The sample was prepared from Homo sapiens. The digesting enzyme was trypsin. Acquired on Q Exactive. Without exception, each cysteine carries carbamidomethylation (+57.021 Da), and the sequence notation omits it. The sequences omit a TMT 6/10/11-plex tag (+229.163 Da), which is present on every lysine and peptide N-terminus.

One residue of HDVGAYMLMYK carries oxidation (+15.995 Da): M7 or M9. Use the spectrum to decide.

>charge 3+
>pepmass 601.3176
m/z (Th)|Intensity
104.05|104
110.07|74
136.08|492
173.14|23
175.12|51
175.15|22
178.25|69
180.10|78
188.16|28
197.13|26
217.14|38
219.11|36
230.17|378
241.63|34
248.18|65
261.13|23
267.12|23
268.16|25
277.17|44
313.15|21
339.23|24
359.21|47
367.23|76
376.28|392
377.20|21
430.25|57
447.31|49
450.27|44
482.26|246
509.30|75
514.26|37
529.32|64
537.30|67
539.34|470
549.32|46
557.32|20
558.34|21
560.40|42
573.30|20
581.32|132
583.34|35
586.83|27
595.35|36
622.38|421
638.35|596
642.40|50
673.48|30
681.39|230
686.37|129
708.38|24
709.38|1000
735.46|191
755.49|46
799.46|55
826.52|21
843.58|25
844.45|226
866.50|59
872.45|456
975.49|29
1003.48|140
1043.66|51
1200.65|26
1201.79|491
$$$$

It sits on M9: HDVGAYMLM(ox)YK. Take y3 at 686.37, y4 at 799.46 and b7 at 1003.48: this evidence fits M9 and not M7.

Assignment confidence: near certain
Interpreted peaks: y1 376.28; y2 539.34; y3 686.37; y4 799.46; b1 367.23; b2 482.26; b2 2+ 241.63; b3 581.32; b4 638.35; b5 709.38; b6 872.45; b7 1003.48; y3-CH4SO 622.38; y4-CH4SO 735.46; y5-CH4SO 866.50; a1 339.23; a5 681.39; a6 844.45; a7 975.49; internal LM(ox) 261.13; imm. M 104.05; imm. H 110.07; imm. Y 136.08; whole tag 230.17